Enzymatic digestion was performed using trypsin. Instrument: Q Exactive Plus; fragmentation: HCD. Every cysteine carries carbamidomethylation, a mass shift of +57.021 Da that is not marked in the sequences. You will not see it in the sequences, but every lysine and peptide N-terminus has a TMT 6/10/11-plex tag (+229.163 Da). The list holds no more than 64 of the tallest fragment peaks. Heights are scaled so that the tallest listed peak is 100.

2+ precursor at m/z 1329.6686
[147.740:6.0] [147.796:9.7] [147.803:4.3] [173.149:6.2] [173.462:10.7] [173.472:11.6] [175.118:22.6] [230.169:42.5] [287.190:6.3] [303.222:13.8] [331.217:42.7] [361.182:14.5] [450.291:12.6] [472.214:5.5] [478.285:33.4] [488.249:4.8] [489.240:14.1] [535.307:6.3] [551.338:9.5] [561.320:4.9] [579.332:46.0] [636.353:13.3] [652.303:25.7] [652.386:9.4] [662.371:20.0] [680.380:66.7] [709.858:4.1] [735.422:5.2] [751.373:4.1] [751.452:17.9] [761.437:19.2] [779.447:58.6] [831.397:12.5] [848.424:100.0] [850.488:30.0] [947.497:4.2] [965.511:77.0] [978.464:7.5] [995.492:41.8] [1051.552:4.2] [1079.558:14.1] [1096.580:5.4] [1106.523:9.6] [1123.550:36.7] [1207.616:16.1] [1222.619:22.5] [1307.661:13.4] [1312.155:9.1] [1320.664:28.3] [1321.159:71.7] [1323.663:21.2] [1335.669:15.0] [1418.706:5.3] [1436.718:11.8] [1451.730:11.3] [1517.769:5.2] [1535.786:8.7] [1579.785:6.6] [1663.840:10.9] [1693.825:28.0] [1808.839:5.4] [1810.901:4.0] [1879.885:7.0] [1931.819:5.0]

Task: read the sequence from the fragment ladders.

From precursor m/z 1329.6686 and charge 2+, the neutral mass comes to 2657.323 Da.

The y series goes from the C-terminus, and its starting value is water plus a proton (19.018):
y1 175.118: +156.100 = R
y? 361.182: +186.064 = a gap, perhaps W, or A + D, or E + G
y? 489.240: +128.058 = Q
y? 652.303: +163.063 = Y
y? 751.373: +99.070 = V
y? 848.424: +97.051 = P
y? 995.492: +147.068 = F
y? 1123.550: +128.058 = Q
y? 1222.619: +99.069 = V
y? 1323.663: +101.044 = T
y? 1451.730: +128.067 = Q
y? 1579.785: +128.055 = Q
y? 1693.825: +114.040 = N
y? 1808.839: +115.014 = D
y? 1879.885: +71.046 = A
Going from the last y ion to the whole peptide (MH+): 778.44 = residues not identified by this step

Take a proton (1.007) as the start and read the b series from the N-terminus:
b1 331.217: +330.210 = T with the terminal +229.16
b2 478.285: +147.068 = F
b3 579.332: +101.047 = T
b4 680.380: +101.048 = T
b5 779.447: +99.067 = V
b6 850.488: +71.041 = A
b7 965.511: +115.023 = D
b8 1079.558: +114.047 = N
b9 1207.616: +128.058 = Q
b10 1335.669: +128.053 = Q
b11 1436.718: +101.049 = T
b12 1535.786: +99.068 = V
b13 1663.840: +128.054 = Q
b14 1810.901: +147.061 = F

The steps fix TFTTVADNQQTVQFPVYQ(186.064 Da)R, where a mass stands for residues that they leave open.

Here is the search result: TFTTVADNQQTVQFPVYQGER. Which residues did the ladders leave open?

186.064 Da is GE, whose residues add up to 186.064.
The peptide's calculated mass is 2657.329 Da.

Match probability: 0.99
Peaks accounted for: 848.424 (y7), 965.511 (b7), 1321.159 (p-NH3²⁺), 680.380 (b4), 779.447 (b5), 579.332 (b3), 331.217 (b1), 230.169 (intact tag), 995.492 (y8), 1123.550 (y9), 478.285 (b2), 850.488 (b6), 1320.664 (p-H2O²⁺), 1693.825 (y14), 652.303 (y5), 175.118 (y1), 1222.619 (y10), 1323.663 (y11), 662.371 (b4-H2O), 761.437 (b5-H2O), 751.452 (a5), 1207.616 (b9), 1335.669 (b10), 361.182 (y3), 489.240 (y4), 1079.558 (b8), 303.222 (a1), 450.291 (a2), 831.397 (y7-NH3), 1436.718 (b11), 1451.730 (y12), 1663.840 (b13), 1106.523 (y9-NH3), 551.338 (a3), 652.386 (a4), 1535.786 (b12), 978.464 (y8-NH3), 1879.885 (y16), 1579.785 (y13), 472.214 (y4-NH3), 1808.839 (y15), 1418.706 (b11-H2O), 1517.769 (b12-H2O), 561.320 (b3-H2O), 488.249 (PVYQ internal), 1051.552 (a8), 947.497 (b7-H2O), 751.373 (y6), 1810.901 (b14)